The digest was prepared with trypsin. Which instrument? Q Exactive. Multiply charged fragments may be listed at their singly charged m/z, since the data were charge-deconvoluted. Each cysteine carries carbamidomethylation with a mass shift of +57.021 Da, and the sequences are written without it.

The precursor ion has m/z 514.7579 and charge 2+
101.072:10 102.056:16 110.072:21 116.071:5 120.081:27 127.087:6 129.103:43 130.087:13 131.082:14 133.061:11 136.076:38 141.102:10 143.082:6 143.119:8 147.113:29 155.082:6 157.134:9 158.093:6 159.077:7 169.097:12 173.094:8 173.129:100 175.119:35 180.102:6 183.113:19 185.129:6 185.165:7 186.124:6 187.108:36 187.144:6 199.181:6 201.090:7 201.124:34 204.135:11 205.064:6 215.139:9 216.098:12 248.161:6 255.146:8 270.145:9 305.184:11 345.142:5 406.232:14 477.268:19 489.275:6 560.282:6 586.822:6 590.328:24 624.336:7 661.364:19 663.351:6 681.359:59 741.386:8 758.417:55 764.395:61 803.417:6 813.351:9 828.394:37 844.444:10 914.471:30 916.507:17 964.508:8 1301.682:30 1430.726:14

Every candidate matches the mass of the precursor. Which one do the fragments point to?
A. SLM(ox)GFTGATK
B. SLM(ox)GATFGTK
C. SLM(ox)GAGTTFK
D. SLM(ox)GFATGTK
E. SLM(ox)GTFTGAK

D, peptide SLM(ox)GFATGTK.

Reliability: 99%
Identified fragments: 147.113 (y1), 248.161 (y2), 305.184 (y3), 406.232 (y4), 477.268 (y5), 624.336 (y6), 681.359 (y7), 828.394 (y8), 201.124 (b2), 129.103 (y1-H2O), 130.087 (y1-NH3), 663.351 (y7-H2O), 764.395 (y8-CH4SO), 183.113 (b2-H2O), 173.129 (a2), 120.081 (imm F)